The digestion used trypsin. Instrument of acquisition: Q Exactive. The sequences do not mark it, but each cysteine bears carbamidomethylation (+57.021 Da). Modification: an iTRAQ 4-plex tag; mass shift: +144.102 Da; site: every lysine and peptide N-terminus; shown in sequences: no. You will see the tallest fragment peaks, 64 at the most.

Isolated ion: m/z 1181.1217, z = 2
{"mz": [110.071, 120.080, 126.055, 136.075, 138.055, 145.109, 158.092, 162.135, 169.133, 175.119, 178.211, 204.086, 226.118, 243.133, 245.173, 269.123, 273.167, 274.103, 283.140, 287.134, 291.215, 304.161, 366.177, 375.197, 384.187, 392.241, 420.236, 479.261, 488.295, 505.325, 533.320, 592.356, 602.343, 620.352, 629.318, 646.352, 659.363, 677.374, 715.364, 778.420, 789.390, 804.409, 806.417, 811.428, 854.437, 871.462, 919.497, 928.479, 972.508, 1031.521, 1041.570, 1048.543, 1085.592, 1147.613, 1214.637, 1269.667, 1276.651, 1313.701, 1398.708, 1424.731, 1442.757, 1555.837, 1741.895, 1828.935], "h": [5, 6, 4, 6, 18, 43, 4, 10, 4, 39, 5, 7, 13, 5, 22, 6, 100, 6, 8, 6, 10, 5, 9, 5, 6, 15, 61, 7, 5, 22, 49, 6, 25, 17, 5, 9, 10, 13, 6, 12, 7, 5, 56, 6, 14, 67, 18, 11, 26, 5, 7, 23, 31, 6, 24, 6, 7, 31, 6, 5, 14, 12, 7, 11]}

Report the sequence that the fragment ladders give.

Precursor m/z 1181.1217, charge 2+, neutral mass 2360.229 Da.

y series, read from the C-terminus, starting from water plus a proton (19.018):
y1 175.119: +156.101 = R
y2 304.161: +129.042 = E
y3 375.197: +71.036 = A
y(n) 646.352: +271.155 = a gap, left open
y(n) 871.462: +225.110 = a gap consistent with P + Q
y(n) 972.508: +101.046 = T
y(n) 1085.592: +113.084 = L/I
y(n) 1214.637: +129.045 = E
y(n) 1313.701: +99.064 = V
y(n) 1442.757: +129.056 = E
y(n) 1555.837: +113.080 = L/I
y(n) 1741.895: +186.058 = a gap consistent with A + D, or E + G
y(n) 1828.935: +87.040 = S
Difference between MH+ and the last y ion: 532.30 = a gap, left open

b series, N-terminal residue first, counted from a proton (1.007):
b1 273.167: +272.160 = Q with the terminal +144.10
b2 420.236: +147.069 = F
b3 533.320: +113.084 = L/I
b4 620.352: +87.032 = S
b5 677.374: +57.022 = G
b6 806.417: +129.043 = E
b7 919.497: +113.080 = L/I
b8 1048.543: +129.046 = E
b9 1147.613: +99.070 = V
b10 1276.651: +129.038 = E

So far the sequence reads QFLSGELEVELT{225.110}{271.155}AER, with masses in place of the unread parts. Each L may be isoleucine.

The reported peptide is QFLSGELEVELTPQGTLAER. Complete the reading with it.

225.110 = PQ (calculated 225.111)
271.155 = GTL (calculated 271.153)
Total: 2360.235 Da calculated, 2360.229 Da from the precursor.

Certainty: 99%
Assignments:
  175.12 y1
  304.16 y2
  375.20 y3
  646.35 y6
  871.46 y8
  972.51 y9
  1085.59 y10
  1214.64 y11
  1313.70 y12
  1442.76 y13
  1555.84 y14
  778.42 y14++
  1741.90 y16
  1828.94 y17
  273.17 b1
  420.24 b2
  533.32 b3
  620.35 b4
  677.37 b5
  806.42 b6
  919.50 b7
  1048.54 b8
  1147.61 b9
  1276.65 b10
  158.09 y1-NH3
  287.13 y2-NH3
  854.44 y8-NH3
  1424.73 y13-H2O
  602.34 b4-H2O
  659.36 b5-H2O
  789.39 b6-NH3
  1031.52 b8-NH3
  245.17 a1
  392.24 a2
  505.33 a3
  592.36 a4
  226.12 internal PQ
  243.13 internal EL
  274.10 internal SGE
  283.14 internal PQG
  384.19 internal TPQG
  120.08 F immonium
  145.11 whole tag